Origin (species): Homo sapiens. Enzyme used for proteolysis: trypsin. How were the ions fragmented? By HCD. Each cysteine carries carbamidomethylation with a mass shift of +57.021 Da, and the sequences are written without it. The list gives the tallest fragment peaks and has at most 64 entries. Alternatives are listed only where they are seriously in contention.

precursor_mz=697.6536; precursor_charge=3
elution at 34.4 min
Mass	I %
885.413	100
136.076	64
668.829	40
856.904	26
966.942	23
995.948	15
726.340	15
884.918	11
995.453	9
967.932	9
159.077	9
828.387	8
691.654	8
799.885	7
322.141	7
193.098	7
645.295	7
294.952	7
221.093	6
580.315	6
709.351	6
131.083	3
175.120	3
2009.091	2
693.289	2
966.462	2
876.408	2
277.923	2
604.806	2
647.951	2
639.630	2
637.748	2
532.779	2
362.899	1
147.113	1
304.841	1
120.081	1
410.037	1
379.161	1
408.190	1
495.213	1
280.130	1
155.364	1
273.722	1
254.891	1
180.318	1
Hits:
  TGYGGGFN[Deamidated]ERENVEYIER 90%
  TGYGGGFNEREN[Deamidated]VEYIER 10%
PTMs: deamidation on N8 | Mass error: +2.3 ppm | Matched intensity: 85% | Bonds covered: 11 of 17 | Protein: Zinc finger Ran-binding domain-containing protein 2 (ZRANB2, O95218) | Protein's organism: Homo sapiens | Neutral mass: 2089.939 Da
Fragment matches, taking the likeliest candidate:
885.413  y15^2+
136.076  Y immonium
668.829  y10^2+
856.904  y14^2+
966.942  y16^2+
995.948  y17^2+ M+1
726.340  y11^2+
995.453  y17^2+
159.077  b2
828.387  y13^2+
691.654  prec-H2O^3+
799.885  y12^2+
322.141  b3
193.098  int(GY-CO)
221.093  int(GY)
580.315  y4
709.351  y5
131.083  a2
175.120  y1
876.408  y15-H2O^2+
120.081  F immonium
379.161  b4